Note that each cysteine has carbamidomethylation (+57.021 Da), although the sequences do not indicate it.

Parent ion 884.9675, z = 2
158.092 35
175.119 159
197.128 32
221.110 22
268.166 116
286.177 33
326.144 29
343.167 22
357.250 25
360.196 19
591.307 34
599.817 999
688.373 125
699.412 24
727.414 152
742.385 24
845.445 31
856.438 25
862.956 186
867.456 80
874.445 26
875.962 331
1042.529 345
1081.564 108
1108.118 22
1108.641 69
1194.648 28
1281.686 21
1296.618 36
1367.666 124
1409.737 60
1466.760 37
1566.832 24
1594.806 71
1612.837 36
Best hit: LTAVADRPAGELSQGQR - 0.99
PTMs: none
Elemental formula: C73H125N25O26
Theoretical neutral mass: 1767.9228 Da
Mass error: -1.3 ppm
Explained intensity: 84%
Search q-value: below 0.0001
Source protein: ABC transporter ATP-binding protein (FRAAL3529, Q0RJY8)
Order not shown by the fragments: L1-A3, V4-D6, P8-A9, G10-E11
Ions assigned: y1-NH3 at 158.092, y1 at 175.119, b2-H2O at 197.128, b3-H2O at 268.166, b3 at 286.177, y3 at 360.196, y11-NH3++ at 591.307, y11++ at 599.817, y6 at 688.373, a7 at 699.412, b7 at 727.414, y14++ at 742.385, y8 at 874.445, precursor-H2O++ at 875.962, y10 at 1042.529, b11 at 1081.564, b12 at 1194.648, b13 at 1281.686, y12-NH3 at 1296.618, y13-NH3 at 1367.666, b14 at 1409.737, b15 at 1466.760, a16 at 1566.832, b16 at 1594.806

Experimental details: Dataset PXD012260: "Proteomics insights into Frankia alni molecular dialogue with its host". Sample source (organism): Frankia alni ACN14a. Conditions of this sample: strain: ACN14a. Peptides were produced with trypsin as the protease. Acquisition instrument: Q Exactive.